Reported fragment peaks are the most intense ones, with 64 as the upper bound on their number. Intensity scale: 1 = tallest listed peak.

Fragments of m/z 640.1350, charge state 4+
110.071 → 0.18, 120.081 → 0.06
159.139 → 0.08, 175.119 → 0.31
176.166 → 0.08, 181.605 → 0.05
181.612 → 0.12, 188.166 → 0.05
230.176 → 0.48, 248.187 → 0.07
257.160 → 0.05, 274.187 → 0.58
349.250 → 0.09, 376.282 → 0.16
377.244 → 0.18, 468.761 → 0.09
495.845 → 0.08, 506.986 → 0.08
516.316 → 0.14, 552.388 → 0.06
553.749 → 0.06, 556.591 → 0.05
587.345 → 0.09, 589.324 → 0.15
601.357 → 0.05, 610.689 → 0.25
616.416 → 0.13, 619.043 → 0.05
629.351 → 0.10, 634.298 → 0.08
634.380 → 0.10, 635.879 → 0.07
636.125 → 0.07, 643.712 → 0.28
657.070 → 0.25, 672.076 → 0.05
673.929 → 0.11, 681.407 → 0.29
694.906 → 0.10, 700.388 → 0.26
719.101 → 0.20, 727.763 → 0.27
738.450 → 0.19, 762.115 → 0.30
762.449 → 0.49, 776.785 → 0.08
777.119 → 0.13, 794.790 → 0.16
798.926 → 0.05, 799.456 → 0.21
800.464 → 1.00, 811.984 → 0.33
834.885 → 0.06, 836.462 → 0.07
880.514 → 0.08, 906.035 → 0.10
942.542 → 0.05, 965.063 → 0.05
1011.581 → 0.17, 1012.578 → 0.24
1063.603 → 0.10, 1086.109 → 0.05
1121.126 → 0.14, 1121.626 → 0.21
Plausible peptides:
- [+229.1629]-FPDK[+229.1629]ENK[+229.1629]PGEVILEVR (secure, 99%)
Mods: a TMT 6/10/11-plex tag on the N-terminus, a TMT 6/10/11-plex tag on K4 and a TMT 6/10/11-plex tag on K7; Chemical formula: C108[13C]12H196N25[15N]3O32; Calculated monoisotopic mass: 2556.4884 Da; Precursor mass error: +8.8 ppm; Bond coverage: 9 of 15; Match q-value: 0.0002; Protein's organism: Escherichia coli; Neutral mass: 2556.511 Da; Stretches of unproven order: P2-D3, K4-K7, P8-E10
Marked peaks: y2 = 274.187, b14+++ iso1 = 762.449, y1 = 175.119, b14+++ = 762.115, b12+++ = 681.407, b11+++ = 643.712, y15+++ = 727.763, y13+++ = 657.070, b10+++ = 610.689, b13+++ = 719.101, b1 = 377.244, y9 = 1011.581, b3 = 589.324, y4 = 516.316, a1 = 349.250, precursor-NH3++++ iso1 = 636.125, precursor-NH3++++ = 635.879, Imm-F = 120.081, b11++ = 965.063, y2-NH3 = 257.160, K[+229.1629]EN internal = 601.357

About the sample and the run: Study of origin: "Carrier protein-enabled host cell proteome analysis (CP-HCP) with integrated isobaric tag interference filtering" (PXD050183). The sample derives from Escherichia coli. The sample: strain: DH5-alpha; material: cell lysate digest; medium: LB broth. Enzymatic digestion was performed using trypsin. These are HCD spectra acquired on Orbitrap Fusion.